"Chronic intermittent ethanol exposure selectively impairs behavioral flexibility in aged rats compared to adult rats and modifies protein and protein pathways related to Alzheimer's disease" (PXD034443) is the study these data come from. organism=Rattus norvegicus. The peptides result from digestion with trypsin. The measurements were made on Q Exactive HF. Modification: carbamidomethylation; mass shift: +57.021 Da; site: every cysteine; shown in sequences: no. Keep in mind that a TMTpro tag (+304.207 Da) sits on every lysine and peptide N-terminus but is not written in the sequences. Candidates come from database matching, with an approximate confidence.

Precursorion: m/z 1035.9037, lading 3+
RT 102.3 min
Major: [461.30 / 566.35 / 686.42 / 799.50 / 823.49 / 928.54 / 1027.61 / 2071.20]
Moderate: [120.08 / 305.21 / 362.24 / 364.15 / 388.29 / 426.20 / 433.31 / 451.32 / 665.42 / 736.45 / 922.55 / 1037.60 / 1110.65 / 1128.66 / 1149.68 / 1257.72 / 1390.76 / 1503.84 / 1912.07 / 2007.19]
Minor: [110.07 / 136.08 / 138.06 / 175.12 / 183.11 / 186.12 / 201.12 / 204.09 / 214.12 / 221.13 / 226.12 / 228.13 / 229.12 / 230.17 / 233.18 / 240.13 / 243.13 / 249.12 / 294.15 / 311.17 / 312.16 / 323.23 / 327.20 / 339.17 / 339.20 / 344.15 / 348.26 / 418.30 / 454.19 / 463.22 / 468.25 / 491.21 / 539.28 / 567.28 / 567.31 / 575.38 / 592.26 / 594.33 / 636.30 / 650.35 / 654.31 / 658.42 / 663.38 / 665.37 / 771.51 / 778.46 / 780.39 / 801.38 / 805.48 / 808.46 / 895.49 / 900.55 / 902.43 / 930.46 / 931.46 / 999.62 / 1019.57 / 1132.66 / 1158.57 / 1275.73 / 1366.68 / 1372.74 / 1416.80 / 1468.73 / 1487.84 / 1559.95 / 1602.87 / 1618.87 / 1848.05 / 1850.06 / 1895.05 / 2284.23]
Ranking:
  GVPQIEVTFDIDAN[Ammonia-loss]GILNVSAVDK	0.65
Peak assignments: y(1) 451.32; y(2) 566.35; y(3) 665.42; y(4) 736.45; y(5) 823.49; y(6) 922.55; y(8) 1149.68; y(11) 1416.80; y(12) 1487.84; y(13) 1602.87; y(23)²⁺ 1372.74; b(1) 362.24; b(2) 461.30; b(4) 686.42; b(5) 799.50; b(6) 928.54; b(7) 1027.61; b(8) 1128.66; b(9) 1275.73; b(10) 1390.76; b(11) 1503.84; b(12) 1618.87; y(5)-H2O 805.48; y(7)-NH3 1019.57; y(8)-NH3 1132.66; b(8)-H2O 1110.65; b(9)-H2O 1257.72; a(2) 433.31; a(4) 658.42; a(5) 771.51; a(6) 900.55; a(7) 999.62; int VT-H2O 183.11; int NV-CO 186.12; int VT 201.12; int NV 214.12; int TF-CO 221.13; int PQ 226.12; int LN 228.13; int EV 229.12; int IE 243.13; int TF 249.12; int LNV 327.20; int AN[Ammonia-loss]GI 339.17; int PQI 339.20; int DID 344.15; int TFD 364.15; int VTFD 463.22; int PQIE 468.25; int FDID 491.21; int PQIEV 567.31; F immonium 120.08; whole tag 305.21